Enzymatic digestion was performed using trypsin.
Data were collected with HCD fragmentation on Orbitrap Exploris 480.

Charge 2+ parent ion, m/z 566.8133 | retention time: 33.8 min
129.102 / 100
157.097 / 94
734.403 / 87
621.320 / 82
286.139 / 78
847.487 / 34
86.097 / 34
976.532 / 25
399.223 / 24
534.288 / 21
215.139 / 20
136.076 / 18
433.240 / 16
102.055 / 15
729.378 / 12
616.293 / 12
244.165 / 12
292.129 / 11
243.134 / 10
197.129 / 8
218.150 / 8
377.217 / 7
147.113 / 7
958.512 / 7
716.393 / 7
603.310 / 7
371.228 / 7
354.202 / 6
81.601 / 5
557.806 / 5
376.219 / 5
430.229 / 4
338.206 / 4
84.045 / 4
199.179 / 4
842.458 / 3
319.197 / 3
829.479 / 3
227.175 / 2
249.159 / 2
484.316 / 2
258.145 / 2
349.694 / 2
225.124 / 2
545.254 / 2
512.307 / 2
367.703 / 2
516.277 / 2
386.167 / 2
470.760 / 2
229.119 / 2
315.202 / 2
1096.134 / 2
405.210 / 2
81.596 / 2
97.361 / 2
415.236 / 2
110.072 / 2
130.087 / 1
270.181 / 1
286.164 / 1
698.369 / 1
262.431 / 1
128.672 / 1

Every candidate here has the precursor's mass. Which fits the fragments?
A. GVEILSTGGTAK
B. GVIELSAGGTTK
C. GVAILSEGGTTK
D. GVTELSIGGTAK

Choice A (GVEILSTGGTAK).

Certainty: near certain
Peak identities:
84.045 Imm-E-H2O
86.097 Imm-L/I
102.055 Imm-E
129.102 a2
130.087 y1-NH3
147.113 y1
157.097 b2
199.179 internal IL-CO
215.139 internal EI-CO
218.150 y2
225.124 internal EI-H2O
227.175 internal IL
229.119 internal VE
243.134 internal EI
258.145 a3
286.139 b3
319.197 y3
367.703 y8²⁺
371.228 a4
376.219 y4
399.223 b4
433.240 y5
512.307 b5
516.277 y6-H2O
534.288 y6
557.806 p-H2O²⁺
603.310 y7-H2O
621.320 y7
716.393 y8-H2O
734.403 y8
829.479 y9-H2O
847.487 y9
958.512 y10-H2O
976.532 y10